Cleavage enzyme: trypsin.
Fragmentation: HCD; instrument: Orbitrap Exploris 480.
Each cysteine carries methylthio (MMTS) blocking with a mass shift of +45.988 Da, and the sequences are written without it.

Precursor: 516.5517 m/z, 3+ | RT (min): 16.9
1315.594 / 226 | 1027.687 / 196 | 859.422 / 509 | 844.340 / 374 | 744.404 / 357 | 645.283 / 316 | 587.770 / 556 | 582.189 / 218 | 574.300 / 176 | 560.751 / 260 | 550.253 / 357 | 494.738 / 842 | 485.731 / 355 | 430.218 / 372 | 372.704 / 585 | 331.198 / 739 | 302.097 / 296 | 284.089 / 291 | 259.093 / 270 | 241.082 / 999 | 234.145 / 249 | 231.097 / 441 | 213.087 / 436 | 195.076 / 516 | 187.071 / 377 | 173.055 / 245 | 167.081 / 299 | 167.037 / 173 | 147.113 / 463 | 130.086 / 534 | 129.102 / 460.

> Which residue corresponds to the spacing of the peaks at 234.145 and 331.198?
Here the gap is 97.053, a match for proline (P) with its residue mass of 97.053.

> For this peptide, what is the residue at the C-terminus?
Lysine, symbol K.

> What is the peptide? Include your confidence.
EEDGEEN[Deamidated]GRAEPSK
Confidence: 99%

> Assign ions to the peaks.
y1 at 147.113, y2 at 234.145, y3 at 331.198, y7 at 744.404, y7++ at 372.704, y8 at 859.422, y8++ at 430.218, y9++ at 494.738, y11++ at 587.770, y12++ at 645.283, b2 at 259.093, y1-H2O at 129.102, y1-NH3 at 130.086, y9-H2O++ at 485.731, y10-H2O++ at 550.253, b2-H2O at 241.082, a2 at 231.097, int DG at 173.055, int GE at 187.071, int EDG-H2O at 284.089, int EDG at 302.097

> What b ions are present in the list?
b2.